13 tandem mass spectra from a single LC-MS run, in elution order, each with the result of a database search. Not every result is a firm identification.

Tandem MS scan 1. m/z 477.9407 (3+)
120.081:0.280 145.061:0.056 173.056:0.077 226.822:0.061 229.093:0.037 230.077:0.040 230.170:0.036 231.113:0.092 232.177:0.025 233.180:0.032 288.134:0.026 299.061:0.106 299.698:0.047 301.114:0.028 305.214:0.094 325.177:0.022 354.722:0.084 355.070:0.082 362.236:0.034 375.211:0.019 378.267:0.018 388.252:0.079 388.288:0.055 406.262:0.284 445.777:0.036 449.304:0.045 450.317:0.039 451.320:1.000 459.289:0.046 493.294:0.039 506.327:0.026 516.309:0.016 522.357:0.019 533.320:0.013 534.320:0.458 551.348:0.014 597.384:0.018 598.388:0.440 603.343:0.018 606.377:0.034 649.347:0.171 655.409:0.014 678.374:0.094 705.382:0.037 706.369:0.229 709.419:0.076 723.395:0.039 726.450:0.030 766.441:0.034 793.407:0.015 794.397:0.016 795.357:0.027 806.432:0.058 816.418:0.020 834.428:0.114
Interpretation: (tmtpro)-TAGN(deam)GQFK(tmtpro)
Match confidence: near certain, 99%
Precursor mass error: -0.8 ppm
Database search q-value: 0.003
Matched peaks:
120.081 imm F
145.061 int. GN(deam)-CO
173.056 int. GN(deam)
230.077 int. GN(deam)G
299.698 y2 2+
301.114 int. N(deam)GQ
305.214 tag ion
378.267 a1
406.262 b1
449.304 a2
451.320 y1
459.289 b2-H2O
506.327 a3
516.309 b3-H2O
534.320 b3
598.388 y2
649.347 b4
678.374 a5
706.369 b5
709.419 y3-NH3
726.450 y3
766.441 y4-NH3
806.432 a6
816.418 b6-H2O
834.428 b6

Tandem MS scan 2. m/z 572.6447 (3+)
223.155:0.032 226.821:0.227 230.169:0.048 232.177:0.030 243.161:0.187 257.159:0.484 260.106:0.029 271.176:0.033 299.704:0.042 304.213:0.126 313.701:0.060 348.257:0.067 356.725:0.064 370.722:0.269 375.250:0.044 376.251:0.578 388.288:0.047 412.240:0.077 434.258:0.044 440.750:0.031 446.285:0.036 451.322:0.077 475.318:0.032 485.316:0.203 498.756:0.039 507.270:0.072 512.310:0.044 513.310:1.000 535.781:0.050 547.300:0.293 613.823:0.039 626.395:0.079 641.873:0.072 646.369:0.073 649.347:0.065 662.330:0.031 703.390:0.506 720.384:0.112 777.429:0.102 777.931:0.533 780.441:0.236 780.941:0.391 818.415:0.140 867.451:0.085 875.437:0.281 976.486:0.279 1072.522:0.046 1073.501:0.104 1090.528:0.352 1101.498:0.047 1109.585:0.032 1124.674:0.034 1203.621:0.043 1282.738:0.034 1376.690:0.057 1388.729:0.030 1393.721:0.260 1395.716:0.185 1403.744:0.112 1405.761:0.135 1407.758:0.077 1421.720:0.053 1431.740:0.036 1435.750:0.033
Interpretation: (tmtpro)-AHINTGDGVGMAIR
Match confidence: likely, 75%
Could also be: (tmtpro)-AHINTGDGVGMALR - long shot, 25%
The sequence fits with Ile and with Leu.
Matched peaks, assuming the first:
257.159 b2 2+
260.106 int. GMA
271.176 y2-NH3
313.701 b3 2+
348.257 a1
370.722 b4 2+
376.251 b1
412.240 b5-H2O 2+
440.750 b6-H2O 2+
485.316 a2
498.756 b7-NH3 2+
507.270 b7 2+
513.310 b2
535.781 b8 2+
547.300 y5
613.823 b10 2+
626.395 b3
646.369 y6
662.330 y13-NH3 2+
703.390 y7
818.415 y8
875.437 y9
976.486 y10
1072.522 y11-H2O
1073.501 y11-NH3
1090.528 y11
1203.621 y12

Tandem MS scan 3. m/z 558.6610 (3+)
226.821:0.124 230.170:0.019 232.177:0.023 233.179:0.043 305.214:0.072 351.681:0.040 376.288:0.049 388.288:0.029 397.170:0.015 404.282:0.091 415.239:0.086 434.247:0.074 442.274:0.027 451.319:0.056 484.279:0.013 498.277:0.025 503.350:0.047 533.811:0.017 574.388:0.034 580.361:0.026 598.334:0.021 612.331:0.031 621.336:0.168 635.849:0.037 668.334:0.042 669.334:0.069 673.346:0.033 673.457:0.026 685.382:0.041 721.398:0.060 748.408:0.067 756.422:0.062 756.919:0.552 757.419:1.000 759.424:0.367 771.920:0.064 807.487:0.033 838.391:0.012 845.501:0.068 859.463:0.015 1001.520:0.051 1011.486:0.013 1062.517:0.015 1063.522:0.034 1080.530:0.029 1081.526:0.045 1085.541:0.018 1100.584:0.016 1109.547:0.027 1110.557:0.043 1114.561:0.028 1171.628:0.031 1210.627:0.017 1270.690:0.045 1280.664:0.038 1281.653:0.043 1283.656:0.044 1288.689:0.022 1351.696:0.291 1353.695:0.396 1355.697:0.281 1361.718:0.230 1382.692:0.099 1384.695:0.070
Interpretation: (tmtpro)-VVAVGDQVEK(tmtpro) with a sodium ion in place of a proton (+21.982 Da) (unlocalised)
Match confidence: toss-up, 40%
Matched peaks:
305.214 tag ion
376.288 a1
404.282 b1
451.319 y1
503.350 b2
574.388 b3
580.361 y2
635.849 y9 2+
673.457 b4
807.487 y4
1001.520 y6
1100.584 y7
1171.628 y8
1270.690 y9

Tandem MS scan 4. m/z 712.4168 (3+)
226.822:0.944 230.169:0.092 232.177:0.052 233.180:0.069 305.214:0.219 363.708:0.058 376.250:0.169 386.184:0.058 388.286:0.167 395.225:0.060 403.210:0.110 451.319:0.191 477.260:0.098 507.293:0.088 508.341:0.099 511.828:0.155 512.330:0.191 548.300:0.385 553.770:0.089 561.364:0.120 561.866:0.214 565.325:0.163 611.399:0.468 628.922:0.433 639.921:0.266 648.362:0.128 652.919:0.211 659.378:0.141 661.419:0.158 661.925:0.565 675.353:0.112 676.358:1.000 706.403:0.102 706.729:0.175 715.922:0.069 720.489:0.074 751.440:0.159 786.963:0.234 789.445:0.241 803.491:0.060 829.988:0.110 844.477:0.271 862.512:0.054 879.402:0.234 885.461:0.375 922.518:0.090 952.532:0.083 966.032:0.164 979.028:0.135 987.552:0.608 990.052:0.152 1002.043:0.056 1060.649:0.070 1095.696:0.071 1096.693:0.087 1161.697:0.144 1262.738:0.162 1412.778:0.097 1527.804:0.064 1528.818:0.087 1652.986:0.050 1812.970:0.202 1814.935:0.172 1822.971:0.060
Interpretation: (tmtpro)-GN(deam)ASEDARPIVLVGK(tmtpro)
Match confidence: near certain, 98%
Precursor mass error: +2.0 ppm
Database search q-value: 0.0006
Matched peaks:
305.214 tag ion
451.319 y1
477.260 b2
508.341 y2
548.300 b3
553.770 b8 2+
628.922 y9 2+
706.403 precursor-H2O 3+
706.729 precursor-NH3 3+
720.489 y4
829.988 y13 2+
879.402 b6
1528.818 b12

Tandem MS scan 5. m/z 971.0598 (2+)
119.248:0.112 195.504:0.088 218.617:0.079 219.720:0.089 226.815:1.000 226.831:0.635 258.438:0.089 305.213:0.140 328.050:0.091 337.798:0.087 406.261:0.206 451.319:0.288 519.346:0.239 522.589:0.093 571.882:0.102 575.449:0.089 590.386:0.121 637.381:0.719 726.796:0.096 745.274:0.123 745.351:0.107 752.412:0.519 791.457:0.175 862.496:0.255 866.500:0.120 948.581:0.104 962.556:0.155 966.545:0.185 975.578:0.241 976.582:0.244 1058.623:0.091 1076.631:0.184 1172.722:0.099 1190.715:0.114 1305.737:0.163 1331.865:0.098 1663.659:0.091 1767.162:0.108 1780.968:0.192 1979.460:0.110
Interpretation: (tmtpro)-TIASNAITIN(deam)GEK(tmtpro)
Match confidence: very likely, 90%
Precursor mass error: -1.3 ppm
Matched peaks:
305.213 tag ion
406.261 b1
451.319 y1
519.346 b2
590.386 b3
637.381 y3
752.412 y4
791.457 b5
862.496 b6
962.556 precursor-NH3 2+
966.545 y6
975.578 b7
976.582 b7 isotope
1058.623 b8-H2O
1076.631 b8

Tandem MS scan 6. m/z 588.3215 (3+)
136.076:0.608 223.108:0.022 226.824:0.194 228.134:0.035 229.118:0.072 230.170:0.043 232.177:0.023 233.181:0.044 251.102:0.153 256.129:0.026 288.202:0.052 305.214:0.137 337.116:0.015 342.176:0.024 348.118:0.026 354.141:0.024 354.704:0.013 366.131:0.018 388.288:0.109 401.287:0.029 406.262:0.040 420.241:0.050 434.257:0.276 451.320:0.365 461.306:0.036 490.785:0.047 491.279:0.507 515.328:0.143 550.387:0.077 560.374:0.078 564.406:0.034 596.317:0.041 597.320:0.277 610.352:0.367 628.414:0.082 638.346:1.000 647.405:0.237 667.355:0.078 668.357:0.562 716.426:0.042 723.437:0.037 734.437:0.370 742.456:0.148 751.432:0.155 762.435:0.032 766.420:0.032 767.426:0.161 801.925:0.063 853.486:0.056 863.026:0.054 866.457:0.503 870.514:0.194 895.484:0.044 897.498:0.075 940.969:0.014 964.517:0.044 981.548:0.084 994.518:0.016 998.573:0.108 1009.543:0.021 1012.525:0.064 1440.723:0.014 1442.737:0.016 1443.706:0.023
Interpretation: (tmtpro)-EGFIDYSN(-nh3)VK(tmtpro)
Match confidence: likely, 75%
Matched peaks:
136.076 imm Y
223.108 int. YS-CO
229.118 int. ID
251.102 int. YS
305.214 tag ion
348.118 int. YSN(-nh3)
366.131 int. DYS
406.262 a1
434.257 b1
451.320 y1
491.279 b2
550.387 y2
610.352 a3
638.346 b3
647.405 y3
716.426 y4-H2O
723.437 a4
734.437 y4
751.432 b4
866.457 b5
897.498 y5
994.518 y6-H2O
1012.525 y6

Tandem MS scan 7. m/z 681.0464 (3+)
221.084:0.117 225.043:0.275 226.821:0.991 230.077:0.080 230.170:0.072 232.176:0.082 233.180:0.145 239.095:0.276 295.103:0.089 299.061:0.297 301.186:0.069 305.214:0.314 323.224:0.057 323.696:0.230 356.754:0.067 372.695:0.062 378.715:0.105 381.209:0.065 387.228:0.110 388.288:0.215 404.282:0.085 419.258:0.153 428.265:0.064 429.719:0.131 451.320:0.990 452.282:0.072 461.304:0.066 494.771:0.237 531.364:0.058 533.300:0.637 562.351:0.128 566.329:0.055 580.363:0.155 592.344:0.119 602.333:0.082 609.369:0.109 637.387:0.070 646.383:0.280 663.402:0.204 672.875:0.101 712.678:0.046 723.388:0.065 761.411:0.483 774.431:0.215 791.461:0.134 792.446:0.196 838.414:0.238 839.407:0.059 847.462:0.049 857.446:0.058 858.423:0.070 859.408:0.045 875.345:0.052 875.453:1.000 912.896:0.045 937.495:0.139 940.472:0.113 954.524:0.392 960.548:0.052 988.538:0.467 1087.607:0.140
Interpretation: (tmtpro)-NNLDNLVYQT(-h2o)EK(tmtpro)
Match confidence: very likely, 85%
Precursor mass error: +1.8 ppm
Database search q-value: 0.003
Matched peaks:
230.077 int. DN
305.214 tag ion
387.228 y4-H2O 2+
419.258 b1
451.320 y1
533.300 b2
562.351 y2-H2O
580.363 y2
646.383 b3
663.402 y3
761.411 b4
774.431 y4-NH3
791.461 y4
847.462 a5
857.446 b5-H2O
858.423 b5-NH3
875.453 b5
937.495 y5-NH3
954.524 y5
960.548 a6
988.538 b6
1087.607 b7

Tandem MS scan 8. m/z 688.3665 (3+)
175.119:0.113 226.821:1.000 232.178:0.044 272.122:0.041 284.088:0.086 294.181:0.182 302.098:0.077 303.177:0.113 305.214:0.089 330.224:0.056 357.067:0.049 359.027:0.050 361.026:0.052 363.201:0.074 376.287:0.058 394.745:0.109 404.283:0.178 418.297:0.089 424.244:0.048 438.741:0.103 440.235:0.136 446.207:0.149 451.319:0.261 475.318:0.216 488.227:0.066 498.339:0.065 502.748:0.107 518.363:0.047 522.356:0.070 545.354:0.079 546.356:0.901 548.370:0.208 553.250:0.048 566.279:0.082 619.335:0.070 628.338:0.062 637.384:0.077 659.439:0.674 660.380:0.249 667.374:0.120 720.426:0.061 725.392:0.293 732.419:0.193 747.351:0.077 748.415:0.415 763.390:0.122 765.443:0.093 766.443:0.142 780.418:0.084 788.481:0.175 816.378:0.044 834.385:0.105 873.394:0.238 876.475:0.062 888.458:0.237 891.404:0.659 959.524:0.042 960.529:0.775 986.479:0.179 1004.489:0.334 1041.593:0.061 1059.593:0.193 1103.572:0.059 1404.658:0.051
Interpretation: (tmtpro)-VAALEGDVLGSYQH(ox)GAR
Match confidence: long shot, 25%
Matched peaks:
175.119 y1
272.122 int. GDV
284.088 int. EGD-H2O
302.098 int. EGD
303.177 y3
305.214 tag ion
376.287 a1
404.283 b1
446.207 y8 2+
475.318 b2
502.748 y9 2+
518.363 a3
546.356 b3
659.439 b4
747.351 y6
788.481 b5
816.378 y7-H2O
834.385 y7
873.394 y8-H2O
891.404 y8
960.529 b7
986.479 y9-H2O
1004.489 y9
1041.593 b8-H2O
1059.593 b8
1404.658 y13

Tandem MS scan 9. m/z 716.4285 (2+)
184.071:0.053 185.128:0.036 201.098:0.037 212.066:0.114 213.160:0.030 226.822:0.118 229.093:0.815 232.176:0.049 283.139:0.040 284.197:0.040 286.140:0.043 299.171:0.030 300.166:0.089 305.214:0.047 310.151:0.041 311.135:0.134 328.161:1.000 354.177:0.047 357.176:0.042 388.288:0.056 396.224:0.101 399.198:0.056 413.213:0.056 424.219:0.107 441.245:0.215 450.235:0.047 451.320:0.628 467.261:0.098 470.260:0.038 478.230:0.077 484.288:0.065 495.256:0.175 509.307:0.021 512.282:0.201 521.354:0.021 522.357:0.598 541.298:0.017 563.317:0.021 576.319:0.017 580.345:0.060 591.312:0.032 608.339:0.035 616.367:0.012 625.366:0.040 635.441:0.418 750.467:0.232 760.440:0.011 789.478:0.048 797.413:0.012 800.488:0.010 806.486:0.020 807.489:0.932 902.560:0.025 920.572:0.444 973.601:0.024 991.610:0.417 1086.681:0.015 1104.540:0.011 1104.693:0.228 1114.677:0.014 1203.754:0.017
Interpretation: NNVLALGDLAK(tmtpro)
Match confidence: near certain, 99%
Precursor mass error: +0.5 ppm
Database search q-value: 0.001
Matched peaks:
185.128 int. LA
201.098 a2
212.066 b2-NH3
213.160 int. VL
229.093 b2
284.197 int. VLA
286.140 int. LGD
300.166 a3
305.214 tag ion
310.151 b3-H2O
311.135 b3-NH3
328.161 b3
357.176 int. ALGD
424.219 b4-NH3
441.245 b4
451.320 y1
484.288 a5
495.256 b5-NH3
512.282 b5
522.357 y2
608.339 b6-NH3
625.366 b6
635.441 y3
750.467 y4
789.478 y5-H2O
797.413 b8
807.489 y5
902.560 y6-H2O
920.572 y6
973.601 y7-H2O
991.610 y7
1086.681 y8-H2O
1104.693 y8
1203.754 y9

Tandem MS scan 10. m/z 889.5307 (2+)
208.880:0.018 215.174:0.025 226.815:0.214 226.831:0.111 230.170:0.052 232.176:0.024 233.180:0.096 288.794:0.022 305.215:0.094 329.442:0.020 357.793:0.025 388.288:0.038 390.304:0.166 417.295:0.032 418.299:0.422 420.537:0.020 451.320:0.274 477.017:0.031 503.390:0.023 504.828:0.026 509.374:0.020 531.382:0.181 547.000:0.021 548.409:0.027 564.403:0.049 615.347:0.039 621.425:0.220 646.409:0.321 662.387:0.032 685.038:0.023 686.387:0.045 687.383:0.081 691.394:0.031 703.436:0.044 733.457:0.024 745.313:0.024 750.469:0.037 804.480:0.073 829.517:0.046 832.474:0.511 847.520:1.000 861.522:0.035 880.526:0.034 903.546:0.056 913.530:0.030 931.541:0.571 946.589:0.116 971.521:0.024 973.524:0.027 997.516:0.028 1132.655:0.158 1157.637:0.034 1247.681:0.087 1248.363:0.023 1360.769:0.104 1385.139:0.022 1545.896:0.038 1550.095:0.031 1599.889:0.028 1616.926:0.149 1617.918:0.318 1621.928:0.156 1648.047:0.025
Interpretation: (tmtpro)-IIN(deam)GEVPEGLK(tmtpro)
Match confidence: near certain, 99%
Precursor mass error: -0.8 ppm
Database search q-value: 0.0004
Matched peaks:
305.215 tag ion
390.304 a1
418.299 b1
451.320 y1
503.390 a2
531.382 b2
564.403 y2
621.425 y3
646.409 b3
703.436 b4
750.469 y4
804.480 a5
829.517 y5-H2O
832.474 b5
847.520 y5
880.526 precursor-H2O 2+
903.546 a6
913.530 b6-H2O
931.541 b6
946.589 y6
1132.655 y8
1157.637 b8
1247.681 y9
1360.769 y10

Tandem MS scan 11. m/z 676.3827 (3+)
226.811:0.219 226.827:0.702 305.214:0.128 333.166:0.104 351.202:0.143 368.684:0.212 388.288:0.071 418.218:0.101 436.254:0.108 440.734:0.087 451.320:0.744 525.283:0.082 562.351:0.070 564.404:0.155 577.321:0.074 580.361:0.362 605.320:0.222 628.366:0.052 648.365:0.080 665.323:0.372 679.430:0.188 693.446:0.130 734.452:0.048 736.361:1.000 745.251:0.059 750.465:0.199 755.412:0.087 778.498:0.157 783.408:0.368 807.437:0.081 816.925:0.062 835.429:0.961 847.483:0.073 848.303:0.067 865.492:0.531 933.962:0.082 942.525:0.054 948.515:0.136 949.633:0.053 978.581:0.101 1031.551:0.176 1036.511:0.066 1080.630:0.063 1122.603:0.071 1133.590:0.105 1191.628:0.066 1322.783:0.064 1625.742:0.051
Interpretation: (tmtpro)-MNDAVITLN(deam)GLEK(tmtpro)
Match confidence: very likely, 90%
Precursor mass error: -0.1 ppm
Matched peaks:
305.214 tag ion
436.254 b1
451.320 y1
562.351 y2-H2O
580.361 y2
665.323 b3
693.446 y3
736.361 b4
750.465 y4
807.437 a5
835.429 b5
847.483 y5-H2O
865.492 y5
948.515 b6
978.581 y6
1031.551 b7-H2O

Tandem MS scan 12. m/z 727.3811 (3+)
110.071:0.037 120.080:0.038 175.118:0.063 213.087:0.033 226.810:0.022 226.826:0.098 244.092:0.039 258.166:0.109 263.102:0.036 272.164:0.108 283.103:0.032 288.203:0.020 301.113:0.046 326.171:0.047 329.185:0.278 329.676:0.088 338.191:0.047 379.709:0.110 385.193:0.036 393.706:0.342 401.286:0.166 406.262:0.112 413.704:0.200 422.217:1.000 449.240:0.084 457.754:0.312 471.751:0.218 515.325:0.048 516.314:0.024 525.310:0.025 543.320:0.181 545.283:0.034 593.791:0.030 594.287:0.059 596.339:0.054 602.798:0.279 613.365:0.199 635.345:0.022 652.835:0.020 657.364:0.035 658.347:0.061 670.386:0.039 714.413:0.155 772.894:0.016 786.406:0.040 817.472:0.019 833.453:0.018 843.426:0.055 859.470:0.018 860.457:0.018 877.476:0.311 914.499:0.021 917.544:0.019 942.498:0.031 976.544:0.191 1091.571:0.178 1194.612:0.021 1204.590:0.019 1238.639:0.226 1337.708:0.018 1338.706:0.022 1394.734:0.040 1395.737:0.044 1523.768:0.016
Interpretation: (tmtpro)-THN(deam)QGVFDVYTPDILR
Match confidence: toss-up, 60%
Could also be: (tmtpro)-THNQ(deam)GVFDVYTPDILR - toss-up, 40%
Positional isomers that this scan does not fully resolve.
Matched peaks, assuming the first:
110.071 imm H
120.080 imm F
175.118 y1
213.087 int. PD
244.092 int. N(deam)Q
263.102 int. FD
272.164 b2 2+
288.203 y2
301.113 int. N(deam)QG
326.171 int. PDI
329.676 b3 2+
385.193 b4-NH3 2+
393.706 b4 2+
401.286 y3
406.262 b1
413.704 b5-NH3 2+
422.217 b5 2+
471.751 b6 2+
515.325 a2
516.314 y4
525.310 b2-H2O
543.320 b2
545.283 b7 2+
593.791 b8-H2O 2+
594.287 b8-NH3 2+
596.339 y5-NH3
602.798 b8 2+
613.365 y5
658.347 b3
714.413 y6
786.406 b4
843.426 b5
859.470 y7-H2O
860.457 y7-NH3
877.476 y7
914.499 a6
942.498 b6
976.544 y8
1091.571 y9
1204.590 b8
1238.639 y10
1337.708 y11
1338.706 y11 isotope
1394.734 y12
1395.737 y12 isotope

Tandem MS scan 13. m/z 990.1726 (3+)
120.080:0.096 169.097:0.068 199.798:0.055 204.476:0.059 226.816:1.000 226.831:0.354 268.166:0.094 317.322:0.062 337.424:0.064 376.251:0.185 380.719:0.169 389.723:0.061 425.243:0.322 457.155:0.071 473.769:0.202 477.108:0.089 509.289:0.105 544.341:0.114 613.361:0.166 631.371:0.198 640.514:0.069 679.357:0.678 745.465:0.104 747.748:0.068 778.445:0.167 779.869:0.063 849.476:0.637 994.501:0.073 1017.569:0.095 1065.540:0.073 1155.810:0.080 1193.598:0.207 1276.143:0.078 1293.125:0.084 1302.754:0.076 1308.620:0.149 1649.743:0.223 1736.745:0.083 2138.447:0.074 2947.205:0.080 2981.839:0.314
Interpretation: (tmtpro)-APASFAPAVVSP(ox)EDNGAASLDPLYMR isolated at M+2
Match confidence: very likely, 90%
Matched peaks:
120.080 imm F
268.166 int. PAV
376.251 b1
544.341 b3
613.361 b4-H2O
631.371 b4
679.357 y5
778.445 b5
849.476 b6
994.501 y8
1017.569 b8
1065.540 y9
1193.598 y11

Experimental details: Enzymatic digestion was performed using trypsin. Measurements were performed with Orbitrap Fusion Lumos as the instrument.